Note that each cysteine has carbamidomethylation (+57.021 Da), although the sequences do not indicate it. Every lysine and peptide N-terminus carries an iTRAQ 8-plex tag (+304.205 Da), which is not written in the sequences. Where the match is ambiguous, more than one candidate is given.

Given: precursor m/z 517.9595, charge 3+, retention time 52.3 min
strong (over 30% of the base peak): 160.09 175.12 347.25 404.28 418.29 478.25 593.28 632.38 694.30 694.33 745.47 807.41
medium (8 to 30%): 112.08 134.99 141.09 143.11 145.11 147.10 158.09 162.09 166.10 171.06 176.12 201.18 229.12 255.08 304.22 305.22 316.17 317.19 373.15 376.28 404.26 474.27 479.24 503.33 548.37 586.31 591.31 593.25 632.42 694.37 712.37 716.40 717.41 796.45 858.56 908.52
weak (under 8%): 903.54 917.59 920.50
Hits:
1) VVEILTDMTAR [99%]
Modified residues: only the fixed ones; Calculated monoisotopic mass: 1550.8645 Da; Share of listed intensity explained: 35%; Backbone bonds with an ion: 7 of 10; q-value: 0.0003; From protein: Growth factor receptor-bound protein 10 (Grb10, Q60760); Measured neutral mass: 1550.857 Da; Order not fixed by the main ion series: V2-E3, M8-A10
Peak annotations: 175.12 = y1 +R | 478.25 = y4 +MTA | 593.28 = y5 +D | 694.33 = y6 +T | 807.41 = y7 +L | 920.50 = y8 +I | 404.28 = b1 +V | 632.38 = b3 +VE | 745.47 = b4 +I | 858.56 = b5 +L | 376.28 = a1

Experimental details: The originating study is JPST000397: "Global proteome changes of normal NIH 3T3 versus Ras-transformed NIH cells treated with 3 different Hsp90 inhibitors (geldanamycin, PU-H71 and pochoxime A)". Material from Mus musculus was analysed. Sample details: material: cultured fibroblast cells; time: 24 h treatment; medium: DMEM with 10% fetal bovine serum; mixed in run: normal NIH-3T3 and Ras-transformed NIH-3T3 cells treated with vehicle (DMSO), geldanamycin, PU-H71 or pochoxime A. For digestion, trypsin was used. What were the spectra measured on? TripleTOF 5600.